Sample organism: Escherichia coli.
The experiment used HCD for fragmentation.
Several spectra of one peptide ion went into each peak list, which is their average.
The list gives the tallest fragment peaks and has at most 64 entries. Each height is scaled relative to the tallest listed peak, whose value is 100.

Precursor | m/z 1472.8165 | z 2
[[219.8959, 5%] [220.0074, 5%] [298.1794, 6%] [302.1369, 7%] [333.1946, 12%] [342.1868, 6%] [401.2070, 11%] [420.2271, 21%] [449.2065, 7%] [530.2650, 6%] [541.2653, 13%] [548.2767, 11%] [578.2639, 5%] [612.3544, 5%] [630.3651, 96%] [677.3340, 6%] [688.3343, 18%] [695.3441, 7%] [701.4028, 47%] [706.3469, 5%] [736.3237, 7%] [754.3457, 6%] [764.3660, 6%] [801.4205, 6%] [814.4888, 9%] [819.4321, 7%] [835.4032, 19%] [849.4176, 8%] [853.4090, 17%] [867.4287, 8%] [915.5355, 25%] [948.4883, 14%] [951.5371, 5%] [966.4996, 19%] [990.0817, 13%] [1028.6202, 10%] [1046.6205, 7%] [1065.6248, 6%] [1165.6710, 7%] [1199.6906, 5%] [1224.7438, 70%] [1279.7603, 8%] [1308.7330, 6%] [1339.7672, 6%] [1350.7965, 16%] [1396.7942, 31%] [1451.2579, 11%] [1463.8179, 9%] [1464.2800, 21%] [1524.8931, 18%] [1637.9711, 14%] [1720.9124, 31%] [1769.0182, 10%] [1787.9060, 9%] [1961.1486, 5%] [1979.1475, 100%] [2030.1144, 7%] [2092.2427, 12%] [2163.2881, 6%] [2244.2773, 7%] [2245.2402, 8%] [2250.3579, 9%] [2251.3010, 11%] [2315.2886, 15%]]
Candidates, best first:
  VTEAFFSALPLMLKGDPVITIAPLSWK (confidence 99%)
Elemental formula: C141H222N30O36S
Theoretical neutral mass: 2943.6184 Da
Intensity explained: 77%
Backbone bonds with an ion: 19 of 26
Protein match: Protein YdgA (ydgA, P77804)
Protein positions: 338-364
Protein's organism: Escherichia coli
Order not fixed by the main ion series: V1-A4, P10-L11, P17-V18, P23-L24, W26-K27
Peak assignments: 333.1946 y2 +WK, 420.2271 y3 +S, 630.3651 y5 +PL, 701.4028 y6 +A, 814.4888 y7 +I, 915.5355 y8 +T, 1028.6202 y9 +I, 1224.7438 y11 +PV, 1339.7672 y12 +D, 1396.7942 y13 +G, 1524.8931 y14 +K, 1637.9711 y15 +L, 1769.0182 y16 +M, 1979.1475 y18 +PL, 990.0817 y18^2, 2092.2427 y19 +L, 1046.6205 y19^2, 2163.2881 y20 +A, 401.2070 b4, 548.2767 b5 +F, 695.3441 b6 +F, 853.4090 b8 +SA, 966.4996 b9 +L, 1720.9124 b16, 2030.1144 b19 +PVI, 2315.2886 b22 +TIA, 612.3544 y5-18, 1961.1486 y18-18, 530.2650 b5-18, 677.3340 b6-18, 764.3660 b7-18, 835.4032 b8-18, 948.4883 b9-18, 1463.8179 precursor-18^2, 298.1794 int. PLS, 302.1369 int. TEA, 342.1868 int. PLM, 449.2065 int. TEAF